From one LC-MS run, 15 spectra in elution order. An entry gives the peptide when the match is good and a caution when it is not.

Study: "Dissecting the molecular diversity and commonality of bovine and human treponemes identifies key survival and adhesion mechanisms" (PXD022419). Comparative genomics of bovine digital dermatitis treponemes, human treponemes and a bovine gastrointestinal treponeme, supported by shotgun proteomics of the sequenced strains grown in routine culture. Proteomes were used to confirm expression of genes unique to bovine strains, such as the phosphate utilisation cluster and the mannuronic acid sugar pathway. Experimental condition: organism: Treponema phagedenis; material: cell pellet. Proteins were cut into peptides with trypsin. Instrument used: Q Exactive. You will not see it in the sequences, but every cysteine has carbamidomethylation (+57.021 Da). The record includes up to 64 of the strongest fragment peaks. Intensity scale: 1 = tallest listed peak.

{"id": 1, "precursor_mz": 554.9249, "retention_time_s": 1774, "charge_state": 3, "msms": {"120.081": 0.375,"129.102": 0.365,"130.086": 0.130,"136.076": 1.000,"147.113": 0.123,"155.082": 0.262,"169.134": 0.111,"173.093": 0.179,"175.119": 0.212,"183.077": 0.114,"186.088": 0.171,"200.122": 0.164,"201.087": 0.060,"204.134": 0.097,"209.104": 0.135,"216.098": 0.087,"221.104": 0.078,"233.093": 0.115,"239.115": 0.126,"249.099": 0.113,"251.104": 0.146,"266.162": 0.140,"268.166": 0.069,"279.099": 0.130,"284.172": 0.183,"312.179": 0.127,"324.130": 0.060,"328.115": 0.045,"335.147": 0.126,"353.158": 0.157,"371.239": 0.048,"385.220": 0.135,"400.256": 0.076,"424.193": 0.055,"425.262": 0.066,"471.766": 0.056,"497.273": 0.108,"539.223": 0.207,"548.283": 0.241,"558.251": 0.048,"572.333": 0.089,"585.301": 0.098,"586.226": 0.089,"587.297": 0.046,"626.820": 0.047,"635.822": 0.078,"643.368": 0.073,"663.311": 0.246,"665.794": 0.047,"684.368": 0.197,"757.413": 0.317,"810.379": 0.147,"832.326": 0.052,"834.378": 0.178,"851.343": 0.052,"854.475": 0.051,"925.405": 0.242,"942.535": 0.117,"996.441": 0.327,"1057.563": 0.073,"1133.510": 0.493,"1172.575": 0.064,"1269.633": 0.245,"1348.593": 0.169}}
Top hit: not identified

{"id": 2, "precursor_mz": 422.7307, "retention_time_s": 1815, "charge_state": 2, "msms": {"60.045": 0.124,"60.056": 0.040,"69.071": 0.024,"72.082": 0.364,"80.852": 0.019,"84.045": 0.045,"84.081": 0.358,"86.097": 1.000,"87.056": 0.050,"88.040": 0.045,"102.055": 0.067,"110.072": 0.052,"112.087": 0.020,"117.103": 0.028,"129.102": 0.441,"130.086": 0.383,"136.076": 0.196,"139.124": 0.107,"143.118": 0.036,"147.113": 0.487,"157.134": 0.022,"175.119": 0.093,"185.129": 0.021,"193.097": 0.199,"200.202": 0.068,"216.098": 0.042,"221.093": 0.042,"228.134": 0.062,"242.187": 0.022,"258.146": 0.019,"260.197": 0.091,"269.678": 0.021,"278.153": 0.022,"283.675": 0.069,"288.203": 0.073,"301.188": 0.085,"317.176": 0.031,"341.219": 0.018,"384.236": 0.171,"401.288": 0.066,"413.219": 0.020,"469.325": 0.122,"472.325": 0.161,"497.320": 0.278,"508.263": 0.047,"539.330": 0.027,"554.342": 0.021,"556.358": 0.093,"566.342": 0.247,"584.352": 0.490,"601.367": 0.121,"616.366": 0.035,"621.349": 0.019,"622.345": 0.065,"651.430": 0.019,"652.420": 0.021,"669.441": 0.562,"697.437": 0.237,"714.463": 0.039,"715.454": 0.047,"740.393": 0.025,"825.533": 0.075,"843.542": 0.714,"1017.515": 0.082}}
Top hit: NEEALLR, probability 0.70
Ions assigned:
| m/z | ion |
|---|---|
| 86.097 | immonium L/I |
| 472.325 | y_4 |
| 601.367 | y_5 |
| 175.119 | y_1 |
| 301.188 | y_5(2+) |
| 288.203 | y_2 |
| 102.055 | immonium E |
| 401.288 | y_3 |
| 87.056 | a_1 |
| 84.045 | immonium E-H2O |
| 216.098 | a_2 |
| 112.087 | immonium R-NH3 |

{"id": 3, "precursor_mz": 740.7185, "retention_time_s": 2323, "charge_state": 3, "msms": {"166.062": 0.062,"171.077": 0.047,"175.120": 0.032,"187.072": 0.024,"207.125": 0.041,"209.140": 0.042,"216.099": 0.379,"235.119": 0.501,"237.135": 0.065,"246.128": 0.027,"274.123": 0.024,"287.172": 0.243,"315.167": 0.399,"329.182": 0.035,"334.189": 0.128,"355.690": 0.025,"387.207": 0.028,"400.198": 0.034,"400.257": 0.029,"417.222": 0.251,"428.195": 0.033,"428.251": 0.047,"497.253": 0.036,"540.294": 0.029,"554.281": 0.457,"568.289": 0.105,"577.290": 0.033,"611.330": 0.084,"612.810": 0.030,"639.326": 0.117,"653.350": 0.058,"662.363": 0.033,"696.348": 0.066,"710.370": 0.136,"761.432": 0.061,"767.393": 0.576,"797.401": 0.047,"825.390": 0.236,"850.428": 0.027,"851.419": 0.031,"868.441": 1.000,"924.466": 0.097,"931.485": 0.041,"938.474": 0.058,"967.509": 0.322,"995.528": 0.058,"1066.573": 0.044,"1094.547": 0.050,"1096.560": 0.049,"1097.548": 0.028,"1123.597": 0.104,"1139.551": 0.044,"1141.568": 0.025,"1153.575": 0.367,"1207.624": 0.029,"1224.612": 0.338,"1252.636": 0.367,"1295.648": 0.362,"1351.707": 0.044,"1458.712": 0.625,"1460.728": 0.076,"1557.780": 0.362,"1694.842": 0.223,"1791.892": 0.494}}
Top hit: SGAVIPHVYAAGEVTGGVHGANR via the M+1 peak, probability 0.90
Ions assigned:
| m/z | ion |
|---|---|
| 868.441 | y_9 |
| 1458.712 | y_15 |
| 767.393 | y_8 |
| 235.119 | internal PH |
| 1791.892 | y_18 |
| 554.281 | y_5 |
| 315.167 | b_4 |
| 216.099 | b_3 |
| 1153.575 | y_12 |
| 1252.636 | b_13 |
| 1557.780 | y_16 |
| 1295.648 | y_14 |
| 1224.612 | y_13 |
| 967.509 | y_10 |
| 417.222 | y_4 |
| 287.172 | a_4 |
| 1694.842 | y_17 |
| 710.370 | y_7 |
| 334.189 | internal PHV |
| 639.326 | y_14-H2O(2+) |
| 568.289 | y_12-H2O(2+) |
| 1123.597 | b_12 |
| 237.135 | internal HV |
| 761.432 | b_8 |
| 653.350 | y_6 |
| 995.528 | b_10 |
| 1096.560 | y_11 |
| 428.251 | b_5 |
| 1351.707 | b_14 |
| 1066.573 | b_11 |
| 209.140 | internal HV-CO |
| 207.125 | internal PH-CO |
| 497.253 | internal PHVY |
| 400.198 | y_4-NH3 |
| 662.363 | b_7 |
| 577.290 | y_12(2+) |
| 175.120 | y_1 |
| 851.419 | y_9-NH3 |
| 612.810 | y_13(2+) |
| 400.257 | a_5 |
| 850.428 | y_9-H2O |
| 355.690 | y_7(2+) |
| 187.072 | internal GE |

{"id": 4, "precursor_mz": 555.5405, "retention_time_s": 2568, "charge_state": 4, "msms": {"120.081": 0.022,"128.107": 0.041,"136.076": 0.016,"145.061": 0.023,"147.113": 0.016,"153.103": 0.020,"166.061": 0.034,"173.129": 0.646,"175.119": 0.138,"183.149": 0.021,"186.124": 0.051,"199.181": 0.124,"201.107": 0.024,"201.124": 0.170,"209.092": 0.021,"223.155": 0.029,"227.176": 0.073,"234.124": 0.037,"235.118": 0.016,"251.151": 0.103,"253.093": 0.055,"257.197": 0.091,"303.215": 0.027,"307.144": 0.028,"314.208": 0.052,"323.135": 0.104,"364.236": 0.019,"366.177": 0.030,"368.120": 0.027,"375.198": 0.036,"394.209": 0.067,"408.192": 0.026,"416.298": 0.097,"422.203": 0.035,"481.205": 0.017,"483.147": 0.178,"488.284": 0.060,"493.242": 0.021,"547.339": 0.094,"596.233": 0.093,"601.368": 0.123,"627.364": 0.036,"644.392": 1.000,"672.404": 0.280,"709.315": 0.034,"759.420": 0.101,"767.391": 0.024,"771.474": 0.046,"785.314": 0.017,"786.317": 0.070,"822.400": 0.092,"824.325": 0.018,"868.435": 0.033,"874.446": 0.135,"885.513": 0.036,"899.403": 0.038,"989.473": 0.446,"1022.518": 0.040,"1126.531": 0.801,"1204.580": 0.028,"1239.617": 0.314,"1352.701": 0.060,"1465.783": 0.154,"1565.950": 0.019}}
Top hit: no confident match
Several fragments fit a peptide of similar m/z: TVLILHDDDPMLKR (3+), giving y_1 175.119, b_2 201.124, y_2 303.215, b_3 314.208, y_3 416.298, y_4 547.339, y_5 644.392, y_6 759.420, y_7 874.446, y_8 989.473, b_9 1022.518, y_9 1126.531, y_10 1239.617, y_11 1352.701, y_12 1465.783

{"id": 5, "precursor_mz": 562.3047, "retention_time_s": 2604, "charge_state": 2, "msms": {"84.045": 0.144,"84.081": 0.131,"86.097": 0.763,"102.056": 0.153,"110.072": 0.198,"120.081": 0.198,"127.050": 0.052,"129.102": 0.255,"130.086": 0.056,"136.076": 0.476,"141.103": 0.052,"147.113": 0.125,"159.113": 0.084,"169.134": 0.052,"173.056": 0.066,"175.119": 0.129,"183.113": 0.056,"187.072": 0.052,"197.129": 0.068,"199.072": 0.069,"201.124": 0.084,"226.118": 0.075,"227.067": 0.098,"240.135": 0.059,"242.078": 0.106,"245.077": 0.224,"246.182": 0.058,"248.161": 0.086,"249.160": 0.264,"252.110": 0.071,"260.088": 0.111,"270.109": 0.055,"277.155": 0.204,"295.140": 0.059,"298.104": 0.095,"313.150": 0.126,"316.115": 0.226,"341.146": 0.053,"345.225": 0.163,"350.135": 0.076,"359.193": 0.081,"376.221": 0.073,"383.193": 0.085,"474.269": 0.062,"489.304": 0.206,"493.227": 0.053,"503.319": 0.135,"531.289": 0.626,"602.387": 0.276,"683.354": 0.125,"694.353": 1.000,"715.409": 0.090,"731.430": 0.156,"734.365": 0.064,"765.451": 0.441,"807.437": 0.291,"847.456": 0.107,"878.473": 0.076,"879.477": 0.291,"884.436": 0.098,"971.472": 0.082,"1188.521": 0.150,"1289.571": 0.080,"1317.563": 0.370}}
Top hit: GDSVYLLQTK, probability 0.90
Ions assigned:
| m/z | ion |
|---|---|
| 86.097 | immonium L/I |
| 136.076 | immonium Y |
| 765.451 | y_6 |
| 602.387 | y_5 |
| 129.102 | y_1-H2O |
| 489.304 | y_4 |
| 84.045 | immonium Q-NH3 |
| 84.081 | immonium K-NH3 |
| 147.113 | y_1 |
| 260.088 | b_3 |
| 242.078 | b_3-H2O |
| 248.161 | y_2 |
| 359.193 | y_3-NH3 |
| 376.221 | y_3 |
| 173.056 | b_2 |
| 130.086 | y_1-NH3 |
| 341.146 | b_4-H2O |
Likely interfering peptide: EDALYGEIGR (2+), giving y_1 175.119, b_2 245.077, b_3 316.115, y_3 345.225, y_4 474.269, y_5 531.289, y_6 694.353, y_7 807.437, y_8 878.473

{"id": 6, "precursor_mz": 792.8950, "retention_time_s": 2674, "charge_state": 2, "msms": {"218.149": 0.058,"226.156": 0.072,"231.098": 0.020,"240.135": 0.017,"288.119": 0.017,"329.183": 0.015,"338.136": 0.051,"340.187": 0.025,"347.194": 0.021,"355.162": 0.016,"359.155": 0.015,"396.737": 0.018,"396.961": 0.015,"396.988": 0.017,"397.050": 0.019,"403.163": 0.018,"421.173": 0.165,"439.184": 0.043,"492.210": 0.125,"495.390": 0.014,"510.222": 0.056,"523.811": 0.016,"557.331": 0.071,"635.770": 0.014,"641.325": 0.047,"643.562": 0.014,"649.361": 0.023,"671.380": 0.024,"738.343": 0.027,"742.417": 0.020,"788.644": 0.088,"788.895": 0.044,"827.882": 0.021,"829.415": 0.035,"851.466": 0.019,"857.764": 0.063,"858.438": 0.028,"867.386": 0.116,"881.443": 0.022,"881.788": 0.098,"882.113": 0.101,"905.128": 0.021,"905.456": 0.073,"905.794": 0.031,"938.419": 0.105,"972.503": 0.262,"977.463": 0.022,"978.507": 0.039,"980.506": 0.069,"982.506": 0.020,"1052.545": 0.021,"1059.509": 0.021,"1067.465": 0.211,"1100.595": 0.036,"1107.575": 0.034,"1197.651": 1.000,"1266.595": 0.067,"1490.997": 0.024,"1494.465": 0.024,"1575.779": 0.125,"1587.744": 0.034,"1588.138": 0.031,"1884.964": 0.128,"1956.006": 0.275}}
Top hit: not identified
Several fragments fit a peptide of similar m/z: QPETAASAEAEKAAETSAEVPKTEANPLEAK (4+), giving y_2 218.149, y_3 347.194, b_3 355.162, y_5 557.331, y_9 972.503, y_10 1100.595, y_11 1197.651, y_18 1884.964

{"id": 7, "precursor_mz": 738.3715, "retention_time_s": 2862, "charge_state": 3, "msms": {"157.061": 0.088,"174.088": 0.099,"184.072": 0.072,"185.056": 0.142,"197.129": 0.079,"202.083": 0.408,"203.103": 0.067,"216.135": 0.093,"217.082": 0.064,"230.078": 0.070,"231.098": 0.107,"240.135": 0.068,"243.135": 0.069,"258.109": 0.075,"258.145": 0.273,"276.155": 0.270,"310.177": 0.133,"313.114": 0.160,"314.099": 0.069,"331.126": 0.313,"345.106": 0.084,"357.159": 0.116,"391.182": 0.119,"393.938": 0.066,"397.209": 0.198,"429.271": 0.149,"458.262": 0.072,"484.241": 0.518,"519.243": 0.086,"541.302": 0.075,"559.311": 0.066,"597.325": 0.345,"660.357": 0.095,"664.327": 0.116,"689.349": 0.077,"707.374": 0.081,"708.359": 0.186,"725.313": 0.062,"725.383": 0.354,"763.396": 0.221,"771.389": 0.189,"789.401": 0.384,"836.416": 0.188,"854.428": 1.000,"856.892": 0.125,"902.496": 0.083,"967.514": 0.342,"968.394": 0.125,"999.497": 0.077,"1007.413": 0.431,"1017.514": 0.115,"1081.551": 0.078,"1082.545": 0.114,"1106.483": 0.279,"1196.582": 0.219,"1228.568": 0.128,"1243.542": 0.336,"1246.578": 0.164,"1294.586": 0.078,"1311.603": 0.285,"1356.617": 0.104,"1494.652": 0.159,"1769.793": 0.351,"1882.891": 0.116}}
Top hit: no confident match

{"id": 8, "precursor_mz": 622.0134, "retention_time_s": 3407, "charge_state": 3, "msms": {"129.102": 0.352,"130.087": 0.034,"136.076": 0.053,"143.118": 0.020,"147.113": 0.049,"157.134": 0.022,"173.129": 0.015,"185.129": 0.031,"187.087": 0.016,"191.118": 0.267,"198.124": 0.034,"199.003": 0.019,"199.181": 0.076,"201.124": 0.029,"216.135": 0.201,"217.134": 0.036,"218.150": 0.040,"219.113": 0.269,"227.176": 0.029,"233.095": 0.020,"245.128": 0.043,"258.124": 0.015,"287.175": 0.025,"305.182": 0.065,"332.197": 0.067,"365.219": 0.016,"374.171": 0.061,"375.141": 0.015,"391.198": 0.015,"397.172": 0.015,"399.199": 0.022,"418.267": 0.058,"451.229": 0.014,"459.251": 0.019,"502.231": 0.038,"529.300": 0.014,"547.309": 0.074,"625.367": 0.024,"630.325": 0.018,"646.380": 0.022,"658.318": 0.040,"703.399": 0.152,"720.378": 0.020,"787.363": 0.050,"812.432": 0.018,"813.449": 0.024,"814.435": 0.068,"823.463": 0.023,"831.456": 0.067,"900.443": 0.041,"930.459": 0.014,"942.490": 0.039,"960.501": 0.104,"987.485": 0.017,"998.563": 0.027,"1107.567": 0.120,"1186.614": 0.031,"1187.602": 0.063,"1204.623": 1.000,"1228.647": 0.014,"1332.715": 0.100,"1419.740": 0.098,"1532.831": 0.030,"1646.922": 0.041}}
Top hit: unknown

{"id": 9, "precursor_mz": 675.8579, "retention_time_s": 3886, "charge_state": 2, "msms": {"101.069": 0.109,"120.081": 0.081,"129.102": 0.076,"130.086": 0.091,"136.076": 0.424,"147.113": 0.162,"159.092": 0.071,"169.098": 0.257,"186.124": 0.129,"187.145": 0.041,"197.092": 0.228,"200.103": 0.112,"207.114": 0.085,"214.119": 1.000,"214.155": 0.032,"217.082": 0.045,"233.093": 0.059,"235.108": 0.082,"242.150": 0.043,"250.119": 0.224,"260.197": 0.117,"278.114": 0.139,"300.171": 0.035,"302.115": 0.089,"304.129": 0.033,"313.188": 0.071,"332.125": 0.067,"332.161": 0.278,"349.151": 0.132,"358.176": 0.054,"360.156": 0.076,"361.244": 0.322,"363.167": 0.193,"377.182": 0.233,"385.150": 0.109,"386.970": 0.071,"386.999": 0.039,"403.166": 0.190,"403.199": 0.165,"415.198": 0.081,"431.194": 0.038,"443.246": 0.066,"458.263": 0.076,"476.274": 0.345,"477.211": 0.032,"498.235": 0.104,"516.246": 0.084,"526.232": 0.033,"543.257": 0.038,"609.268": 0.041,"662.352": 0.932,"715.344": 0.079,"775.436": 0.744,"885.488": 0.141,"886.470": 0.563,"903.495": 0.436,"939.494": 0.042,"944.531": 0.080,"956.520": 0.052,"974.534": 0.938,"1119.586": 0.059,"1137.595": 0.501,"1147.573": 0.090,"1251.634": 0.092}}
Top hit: none found

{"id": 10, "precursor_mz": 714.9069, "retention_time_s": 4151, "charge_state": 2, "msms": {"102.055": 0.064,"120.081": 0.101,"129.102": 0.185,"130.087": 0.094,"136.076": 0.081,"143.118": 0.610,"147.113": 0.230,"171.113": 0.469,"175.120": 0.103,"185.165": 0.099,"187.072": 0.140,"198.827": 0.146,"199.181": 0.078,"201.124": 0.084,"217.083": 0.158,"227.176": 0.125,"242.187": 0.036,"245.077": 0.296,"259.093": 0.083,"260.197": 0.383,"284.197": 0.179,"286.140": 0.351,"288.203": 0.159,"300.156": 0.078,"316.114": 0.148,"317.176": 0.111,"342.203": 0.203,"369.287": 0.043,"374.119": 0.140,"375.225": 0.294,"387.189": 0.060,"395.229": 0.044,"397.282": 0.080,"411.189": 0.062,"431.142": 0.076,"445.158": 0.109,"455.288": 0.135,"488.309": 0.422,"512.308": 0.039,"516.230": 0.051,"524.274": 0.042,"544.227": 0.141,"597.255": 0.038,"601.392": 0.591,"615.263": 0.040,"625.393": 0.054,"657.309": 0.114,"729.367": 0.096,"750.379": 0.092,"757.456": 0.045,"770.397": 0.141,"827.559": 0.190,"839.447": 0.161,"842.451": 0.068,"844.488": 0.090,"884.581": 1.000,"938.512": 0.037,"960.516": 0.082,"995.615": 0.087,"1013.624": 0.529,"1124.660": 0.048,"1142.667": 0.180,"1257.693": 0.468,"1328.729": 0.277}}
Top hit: unassigned

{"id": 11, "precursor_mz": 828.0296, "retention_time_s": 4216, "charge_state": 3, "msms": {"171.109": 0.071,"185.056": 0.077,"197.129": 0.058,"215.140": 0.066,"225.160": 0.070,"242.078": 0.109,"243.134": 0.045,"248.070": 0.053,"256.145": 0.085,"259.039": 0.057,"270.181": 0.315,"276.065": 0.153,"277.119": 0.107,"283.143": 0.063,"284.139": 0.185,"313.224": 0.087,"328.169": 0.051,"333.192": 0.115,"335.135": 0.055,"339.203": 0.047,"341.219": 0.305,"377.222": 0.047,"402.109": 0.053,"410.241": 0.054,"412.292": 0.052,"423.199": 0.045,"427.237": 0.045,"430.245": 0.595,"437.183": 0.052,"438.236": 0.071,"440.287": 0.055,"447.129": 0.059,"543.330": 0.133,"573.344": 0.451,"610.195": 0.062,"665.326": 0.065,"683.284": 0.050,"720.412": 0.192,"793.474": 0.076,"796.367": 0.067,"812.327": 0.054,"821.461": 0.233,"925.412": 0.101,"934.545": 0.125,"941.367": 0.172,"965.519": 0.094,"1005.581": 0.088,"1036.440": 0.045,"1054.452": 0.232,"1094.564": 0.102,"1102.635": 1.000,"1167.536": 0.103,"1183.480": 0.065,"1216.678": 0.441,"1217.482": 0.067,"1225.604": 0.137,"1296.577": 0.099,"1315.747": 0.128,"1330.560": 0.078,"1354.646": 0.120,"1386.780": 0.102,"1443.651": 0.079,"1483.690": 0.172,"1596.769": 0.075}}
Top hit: no reliable match

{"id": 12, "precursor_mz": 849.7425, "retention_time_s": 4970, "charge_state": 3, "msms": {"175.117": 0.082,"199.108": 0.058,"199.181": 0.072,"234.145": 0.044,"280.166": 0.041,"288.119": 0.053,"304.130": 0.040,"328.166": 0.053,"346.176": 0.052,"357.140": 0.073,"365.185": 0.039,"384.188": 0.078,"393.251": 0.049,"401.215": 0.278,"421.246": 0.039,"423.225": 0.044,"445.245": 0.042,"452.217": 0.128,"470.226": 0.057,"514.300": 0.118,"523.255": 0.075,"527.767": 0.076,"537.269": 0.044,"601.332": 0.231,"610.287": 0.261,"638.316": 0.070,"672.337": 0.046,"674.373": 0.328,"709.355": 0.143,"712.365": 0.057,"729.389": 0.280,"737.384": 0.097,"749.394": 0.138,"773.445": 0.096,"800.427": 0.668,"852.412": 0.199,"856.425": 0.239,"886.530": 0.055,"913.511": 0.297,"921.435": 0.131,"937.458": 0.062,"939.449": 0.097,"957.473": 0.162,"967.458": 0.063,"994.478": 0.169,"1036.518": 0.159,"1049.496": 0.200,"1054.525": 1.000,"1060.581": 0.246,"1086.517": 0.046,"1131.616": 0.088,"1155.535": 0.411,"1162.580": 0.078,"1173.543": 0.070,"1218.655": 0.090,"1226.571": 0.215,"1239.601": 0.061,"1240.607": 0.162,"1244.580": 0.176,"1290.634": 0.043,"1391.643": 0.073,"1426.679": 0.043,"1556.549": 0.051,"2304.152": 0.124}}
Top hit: SAEAIAKDTSFWWPTFVSASMSK, probability 0.90
Ions assigned:
| m/z | ion |
|---|---|
| 1054.525 | y_10 |
| 610.287 | y_6 |
| 856.425 | y_8 |
| 957.473 | y_9 |
| 1240.607 | y_11 |
| 1036.518 | y_10-H2O |
| 709.355 | y_7 |
| 452.217 | y_4 |
| 527.767 | y_10(2+) |
| 523.255 | y_5 |
| 288.119 | b_3 |
| 346.176 | y_7-H2O(2+) |
| 234.145 | y_2 |
| 1426.679 | y_12 |
| 445.245 | internal PTFV |
| 365.185 | y_3 |

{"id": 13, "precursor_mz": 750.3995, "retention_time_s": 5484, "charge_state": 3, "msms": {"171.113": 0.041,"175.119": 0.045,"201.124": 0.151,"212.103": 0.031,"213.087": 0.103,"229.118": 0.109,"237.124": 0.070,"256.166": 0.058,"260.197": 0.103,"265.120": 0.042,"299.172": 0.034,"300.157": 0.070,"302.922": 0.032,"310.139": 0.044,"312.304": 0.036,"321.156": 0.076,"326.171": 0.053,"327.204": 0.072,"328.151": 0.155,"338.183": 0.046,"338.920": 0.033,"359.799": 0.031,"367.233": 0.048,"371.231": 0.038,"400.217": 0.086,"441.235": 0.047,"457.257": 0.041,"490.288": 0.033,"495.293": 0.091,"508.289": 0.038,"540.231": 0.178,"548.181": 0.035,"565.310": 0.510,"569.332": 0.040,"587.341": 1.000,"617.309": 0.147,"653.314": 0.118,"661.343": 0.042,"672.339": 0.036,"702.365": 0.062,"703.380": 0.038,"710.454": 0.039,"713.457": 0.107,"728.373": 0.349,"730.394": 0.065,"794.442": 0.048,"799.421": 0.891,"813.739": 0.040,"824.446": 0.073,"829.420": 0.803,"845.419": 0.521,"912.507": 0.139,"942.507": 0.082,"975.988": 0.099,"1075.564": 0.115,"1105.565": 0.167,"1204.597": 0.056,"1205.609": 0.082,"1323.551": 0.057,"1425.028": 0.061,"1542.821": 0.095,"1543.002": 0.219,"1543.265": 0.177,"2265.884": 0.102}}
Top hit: no reliable match

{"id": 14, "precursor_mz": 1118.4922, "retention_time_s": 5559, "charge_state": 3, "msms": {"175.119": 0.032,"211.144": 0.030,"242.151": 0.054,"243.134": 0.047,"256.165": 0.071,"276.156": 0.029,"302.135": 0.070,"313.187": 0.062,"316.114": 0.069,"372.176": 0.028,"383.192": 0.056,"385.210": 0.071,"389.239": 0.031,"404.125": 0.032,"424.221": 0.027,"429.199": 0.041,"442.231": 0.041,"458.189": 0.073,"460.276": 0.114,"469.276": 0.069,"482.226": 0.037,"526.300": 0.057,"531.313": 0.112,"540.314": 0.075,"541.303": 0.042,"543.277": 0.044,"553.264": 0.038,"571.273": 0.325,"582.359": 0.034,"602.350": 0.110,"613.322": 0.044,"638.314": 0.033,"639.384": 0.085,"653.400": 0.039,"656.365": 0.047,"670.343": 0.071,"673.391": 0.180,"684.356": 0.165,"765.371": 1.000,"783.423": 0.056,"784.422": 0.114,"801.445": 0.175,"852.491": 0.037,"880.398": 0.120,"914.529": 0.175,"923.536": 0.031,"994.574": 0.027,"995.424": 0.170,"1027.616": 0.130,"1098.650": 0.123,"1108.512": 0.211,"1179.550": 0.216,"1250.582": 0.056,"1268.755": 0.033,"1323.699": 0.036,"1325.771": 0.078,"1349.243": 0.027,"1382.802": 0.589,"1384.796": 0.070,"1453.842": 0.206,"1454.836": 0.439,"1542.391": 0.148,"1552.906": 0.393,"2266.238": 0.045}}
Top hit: no peptide assigned

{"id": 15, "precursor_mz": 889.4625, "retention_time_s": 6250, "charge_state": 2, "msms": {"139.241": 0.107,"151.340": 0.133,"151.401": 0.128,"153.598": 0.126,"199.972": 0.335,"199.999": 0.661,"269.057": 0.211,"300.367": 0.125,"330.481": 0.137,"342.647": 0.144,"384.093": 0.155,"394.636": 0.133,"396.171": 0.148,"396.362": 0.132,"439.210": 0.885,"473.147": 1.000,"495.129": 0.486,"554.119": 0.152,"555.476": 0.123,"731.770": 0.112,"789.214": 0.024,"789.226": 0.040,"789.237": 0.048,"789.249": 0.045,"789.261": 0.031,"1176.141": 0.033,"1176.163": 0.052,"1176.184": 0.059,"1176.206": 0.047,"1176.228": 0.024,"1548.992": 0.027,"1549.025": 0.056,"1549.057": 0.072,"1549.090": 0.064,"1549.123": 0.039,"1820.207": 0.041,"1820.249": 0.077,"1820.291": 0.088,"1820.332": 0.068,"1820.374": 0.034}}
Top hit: not identified